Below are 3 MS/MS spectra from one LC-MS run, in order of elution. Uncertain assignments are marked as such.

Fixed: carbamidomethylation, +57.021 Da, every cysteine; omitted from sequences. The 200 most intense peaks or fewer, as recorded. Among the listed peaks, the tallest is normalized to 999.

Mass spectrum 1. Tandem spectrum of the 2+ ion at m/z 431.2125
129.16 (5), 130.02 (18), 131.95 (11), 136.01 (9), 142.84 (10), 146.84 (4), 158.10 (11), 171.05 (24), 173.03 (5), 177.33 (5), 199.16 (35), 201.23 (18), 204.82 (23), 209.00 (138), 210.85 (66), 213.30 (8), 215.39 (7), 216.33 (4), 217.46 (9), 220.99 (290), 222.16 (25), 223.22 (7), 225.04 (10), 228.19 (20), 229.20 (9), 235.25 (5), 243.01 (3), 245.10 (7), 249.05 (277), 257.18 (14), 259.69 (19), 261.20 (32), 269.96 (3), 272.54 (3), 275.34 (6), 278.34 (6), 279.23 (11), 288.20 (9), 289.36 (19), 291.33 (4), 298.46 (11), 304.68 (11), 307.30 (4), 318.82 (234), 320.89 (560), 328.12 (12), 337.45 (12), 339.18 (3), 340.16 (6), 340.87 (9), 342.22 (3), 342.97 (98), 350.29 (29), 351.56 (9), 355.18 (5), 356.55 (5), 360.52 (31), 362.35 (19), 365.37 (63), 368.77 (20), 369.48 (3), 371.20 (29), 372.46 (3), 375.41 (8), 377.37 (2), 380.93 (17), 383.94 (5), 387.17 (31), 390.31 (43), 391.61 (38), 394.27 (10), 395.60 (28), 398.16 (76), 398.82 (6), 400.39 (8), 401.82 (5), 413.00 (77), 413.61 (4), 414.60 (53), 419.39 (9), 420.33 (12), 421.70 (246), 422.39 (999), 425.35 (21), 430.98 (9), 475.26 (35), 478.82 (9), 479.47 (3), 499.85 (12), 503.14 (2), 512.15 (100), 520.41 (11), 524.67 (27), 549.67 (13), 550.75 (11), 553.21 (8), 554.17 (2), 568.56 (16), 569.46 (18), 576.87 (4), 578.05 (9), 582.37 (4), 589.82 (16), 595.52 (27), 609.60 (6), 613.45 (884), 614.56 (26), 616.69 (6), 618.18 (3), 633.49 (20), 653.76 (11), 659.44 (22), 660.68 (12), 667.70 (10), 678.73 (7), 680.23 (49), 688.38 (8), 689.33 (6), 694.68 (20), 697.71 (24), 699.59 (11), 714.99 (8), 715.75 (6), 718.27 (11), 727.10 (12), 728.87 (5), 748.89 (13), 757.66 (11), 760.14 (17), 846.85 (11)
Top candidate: TFTFAM(+15.99)K (0.55)
Precursor neutral mass: 860.410 Da
Assignments:
| m/z | ion |
|---|---|
| 220.99 | a2 |
| 249.05 | b2 |
| 350.29 | b3 |
| 365.37 | y3 |
| 422.39 | parent-18(2+) |
| 512.15 | y4 |
| 595.52 | y5-18 |
| 613.45 | y5 |
| 614.56 | y5 iso1 |

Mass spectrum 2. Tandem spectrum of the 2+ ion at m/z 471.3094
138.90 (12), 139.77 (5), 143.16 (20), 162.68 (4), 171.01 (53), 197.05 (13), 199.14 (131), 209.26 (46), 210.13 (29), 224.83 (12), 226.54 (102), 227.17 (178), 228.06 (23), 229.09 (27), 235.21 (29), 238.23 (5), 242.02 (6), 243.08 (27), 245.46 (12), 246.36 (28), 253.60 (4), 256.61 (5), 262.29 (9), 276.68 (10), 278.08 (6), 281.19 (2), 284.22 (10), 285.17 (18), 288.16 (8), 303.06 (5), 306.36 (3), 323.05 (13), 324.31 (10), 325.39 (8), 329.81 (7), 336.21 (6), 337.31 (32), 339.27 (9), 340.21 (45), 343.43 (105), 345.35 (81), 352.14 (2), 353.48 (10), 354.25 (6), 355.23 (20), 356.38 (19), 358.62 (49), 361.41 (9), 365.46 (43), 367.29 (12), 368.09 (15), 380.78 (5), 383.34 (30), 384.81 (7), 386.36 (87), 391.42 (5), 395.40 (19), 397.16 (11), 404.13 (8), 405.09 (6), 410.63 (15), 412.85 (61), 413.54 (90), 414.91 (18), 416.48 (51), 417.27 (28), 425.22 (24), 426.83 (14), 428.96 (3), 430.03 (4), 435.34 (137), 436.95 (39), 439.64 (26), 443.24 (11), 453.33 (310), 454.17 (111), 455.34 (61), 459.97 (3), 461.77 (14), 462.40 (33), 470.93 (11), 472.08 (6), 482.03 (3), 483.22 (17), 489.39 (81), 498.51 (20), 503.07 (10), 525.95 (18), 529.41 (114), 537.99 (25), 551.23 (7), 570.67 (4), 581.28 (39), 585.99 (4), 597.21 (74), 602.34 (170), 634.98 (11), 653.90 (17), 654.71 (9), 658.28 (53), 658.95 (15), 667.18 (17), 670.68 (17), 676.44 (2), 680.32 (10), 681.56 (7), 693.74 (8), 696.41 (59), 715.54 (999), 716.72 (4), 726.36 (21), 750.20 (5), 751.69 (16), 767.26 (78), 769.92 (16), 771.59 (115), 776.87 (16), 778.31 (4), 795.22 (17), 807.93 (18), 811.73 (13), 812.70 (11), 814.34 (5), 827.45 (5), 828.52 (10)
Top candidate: LILLQDVK (0.95)
Calculated mass: 940.5957 Da; Precursor mass error: +9.0 ppm; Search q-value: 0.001; Species: Anaerotignum neopropionicum; Precursor neutral mass: 940.604 Da
Assignments:
| m/z | ion |
|---|---|
| 199.14 | a2 |
| 209.26 | b2-18 |
| 227.17 | b2 |
| 229.09 | y2-17 |
| 340.21 | b3 |
| 435.34 | b4-18 |
| 453.33 | b4 |
| 454.17 | b4 iso1 |
| 462.40 | parent-18(2+) |
| 489.39 | y4 |
| 581.28 | b5 |
| 602.34 | y5 |
| 696.41 | b6 |
| 715.54 | y6 |
| 716.72 | y6 iso1 |

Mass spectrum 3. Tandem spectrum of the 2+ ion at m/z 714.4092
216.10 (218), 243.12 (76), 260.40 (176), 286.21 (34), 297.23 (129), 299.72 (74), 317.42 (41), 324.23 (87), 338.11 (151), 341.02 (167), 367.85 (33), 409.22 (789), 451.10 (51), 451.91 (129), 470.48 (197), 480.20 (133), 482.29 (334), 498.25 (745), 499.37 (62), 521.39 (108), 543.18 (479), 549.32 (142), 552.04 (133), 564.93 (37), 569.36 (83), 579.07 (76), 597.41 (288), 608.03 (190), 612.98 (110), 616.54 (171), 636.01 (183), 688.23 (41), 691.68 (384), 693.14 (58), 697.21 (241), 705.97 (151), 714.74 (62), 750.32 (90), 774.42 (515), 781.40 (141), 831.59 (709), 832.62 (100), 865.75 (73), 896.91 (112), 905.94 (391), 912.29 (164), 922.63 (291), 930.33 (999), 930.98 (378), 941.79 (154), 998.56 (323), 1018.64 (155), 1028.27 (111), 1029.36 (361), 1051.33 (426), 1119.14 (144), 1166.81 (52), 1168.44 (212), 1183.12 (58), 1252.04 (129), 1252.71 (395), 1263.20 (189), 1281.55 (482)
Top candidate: DLGLVVGGDATAVIK (0.99)
Calculated mass: 1426.8031 Da; Precursor mass error: +0.5 ppm; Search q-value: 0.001; Species: Acetobacterium wieringae; Precursor neutral mass: 1426.804 Da
Assignments:
| m/z | ion |
|---|---|
| 243.12 | y2-17 |
| 260.40 | y2 |
| 286.21 | b3 |
| 480.20 | b5-18 |
| 498.25 | b5 |
| 499.37 | b5 iso1 |
| 569.36 | a6 |
| 597.41 | b6 |
| 774.42 | y8 |
| 831.59 | y9 |
| 832.62 | y9 iso1 |
| 930.33 | y10 |
| 998.56 | b11 |
| 1029.36 | y11 |
| 1168.44 | b13 |
| 1281.55 | b14 |

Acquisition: Species listed for the study: Acetobacterium wieringae and Anaerotignum neopropionicum DSM 3847. The study asks how a synthetic co-culture of the carboxydotrophic acetogen Acetobacterium wieringae strain JM and the propionigenic Anaerotignum neopropionicum converts carbon monoxide into propionate. Co-cultures grown on CO with acetate were sampled for proteomics at the acetogenic phase (day 4) and at later propionigenic phases (days 11 and 15); gel lanes were cut into slices and measured separately. Experimental condition: strain: Acetobacterium wieringae strain JM + Anaerotignum neopropionicum DSM 3847; material: cell pellet; treatment: carbon monoxide with 20 mM acetate; medium: basal medium with 1 mM formate, 0.1 g/L yeast extract, 20 mM acetate, CO/N2/CO2 (50:30:20) headspace; time: day 15; extract: SDS lysate, in-gel trypsin digest; fraction: gel slice 4. Digestion of the proteins employed trypsin. The mass spectrometer used was LTQ Orbitrap, with CID as the fragmentation method. Low-resolution MS/MS; allow 0.5 m/z on fragment masses.